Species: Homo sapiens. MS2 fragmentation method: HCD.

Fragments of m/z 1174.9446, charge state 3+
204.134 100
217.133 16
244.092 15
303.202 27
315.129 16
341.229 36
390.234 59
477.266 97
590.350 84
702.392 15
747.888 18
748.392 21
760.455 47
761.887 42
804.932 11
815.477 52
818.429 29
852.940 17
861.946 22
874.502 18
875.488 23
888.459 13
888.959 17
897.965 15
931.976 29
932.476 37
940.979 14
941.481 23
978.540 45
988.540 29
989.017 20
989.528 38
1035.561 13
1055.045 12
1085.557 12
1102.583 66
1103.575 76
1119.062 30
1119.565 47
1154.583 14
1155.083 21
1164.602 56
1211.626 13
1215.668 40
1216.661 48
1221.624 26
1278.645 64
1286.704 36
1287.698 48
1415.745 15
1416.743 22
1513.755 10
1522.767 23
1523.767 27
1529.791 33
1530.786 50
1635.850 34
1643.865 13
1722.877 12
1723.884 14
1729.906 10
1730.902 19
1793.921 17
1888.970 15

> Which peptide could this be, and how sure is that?
ALRPTYIYGEGGPFLSASINEALNNNGILSSVGK 99%

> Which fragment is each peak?
204.134 y2 | 303.202 y3 | 390.234 y4 | 477.266 y5 | 590.350 y6 | 760.455 y8 | 874.502 y9 | 988.540 y10 | 1102.583 y11 | 1215.668 y12 | 1286.704 y13 | 1415.745 y14 | 1529.791 y15 | 1729.906 y17 | 341.229 b3 | 702.392 b6 | 815.477 b7 | 978.540 b8 | 1035.561 b9 | 1164.602 b10 | 1221.624 b11 | 1278.645 b12 | 1522.767 b14 | 761.887 b14(2+) | 1635.850 b15 | 818.429 b15(2+) | 1722.877 b16 | 861.946 b16(2+) | 1793.921 b17 | 940.979 b18(2+) | 1119.062 b21(2+) | 1154.583 b22(2+) | 1085.557 y11-NH3 | 852.940 b16-H2O(2+) | 888.459 b17-H2O(2+) | 931.976 b18-H2O(2+) | 244.092 int(NE) | 315.129 int(NEA) | 888.959 b17-H2O(2+) M+1 | 932.476 b18-H2O(2+) M+1 | 941.481 b18(2+) M+1 | 1119.565 b21(2+) M+1 | 1155.083 b22(2+) M+1 | 1216.661 y12 M+1 | 1287.698 y13 M+1 | 1416.743 y14 M+1 | 1523.767 b14 M+1 | 1530.786 y15 M+1 | 1723.884 b16 M+1 | 1730.902 y17 M+1

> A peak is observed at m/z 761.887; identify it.
The peak at m/z 761.887 belongs to b14(2+), i.e. the first 14 residues (ALRPTYIYGEGGPF), charge 2+.